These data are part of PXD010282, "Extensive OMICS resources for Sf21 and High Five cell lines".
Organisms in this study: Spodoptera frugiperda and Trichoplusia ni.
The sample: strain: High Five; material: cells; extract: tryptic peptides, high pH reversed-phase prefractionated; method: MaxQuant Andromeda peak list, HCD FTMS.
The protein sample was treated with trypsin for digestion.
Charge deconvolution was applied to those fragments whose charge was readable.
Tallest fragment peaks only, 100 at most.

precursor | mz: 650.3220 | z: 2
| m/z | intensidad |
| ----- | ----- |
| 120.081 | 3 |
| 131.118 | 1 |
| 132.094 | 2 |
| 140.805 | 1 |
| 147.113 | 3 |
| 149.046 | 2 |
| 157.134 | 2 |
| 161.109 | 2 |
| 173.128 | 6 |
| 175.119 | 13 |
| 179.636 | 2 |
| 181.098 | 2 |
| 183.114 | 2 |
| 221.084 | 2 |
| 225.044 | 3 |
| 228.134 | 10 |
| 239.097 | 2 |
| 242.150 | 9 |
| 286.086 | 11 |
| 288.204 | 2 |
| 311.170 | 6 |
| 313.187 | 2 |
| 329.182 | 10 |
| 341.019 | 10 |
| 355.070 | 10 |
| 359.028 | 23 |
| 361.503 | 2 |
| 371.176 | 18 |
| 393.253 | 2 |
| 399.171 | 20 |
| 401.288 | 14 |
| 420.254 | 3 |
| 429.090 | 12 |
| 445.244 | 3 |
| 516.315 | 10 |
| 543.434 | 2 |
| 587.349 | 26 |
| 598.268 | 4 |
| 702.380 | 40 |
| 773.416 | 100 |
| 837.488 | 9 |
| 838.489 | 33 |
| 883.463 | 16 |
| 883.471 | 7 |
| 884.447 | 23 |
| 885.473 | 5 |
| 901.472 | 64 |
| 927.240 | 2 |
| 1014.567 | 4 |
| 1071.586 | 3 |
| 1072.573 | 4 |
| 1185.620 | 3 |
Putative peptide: C(pyrocam)AALQADADLLR
Estimated probability: 70%
Neutral mass: 1298.629 Da
Peak labels: 175.119 (y1); 242.150 (internal LQ); 286.086 (b3); 288.204 (y2); 313.187 (internal ALQ); 371.176 (a4); 399.171 (b4); 401.288 (y3); 516.315 (y4); 587.349 (y5); 598.268 (b6); 702.380 (y6); 773.416 (y7); 883.463 (y8-18); 884.447 (y8-17); 901.472 (y8); 1014.567 (y9)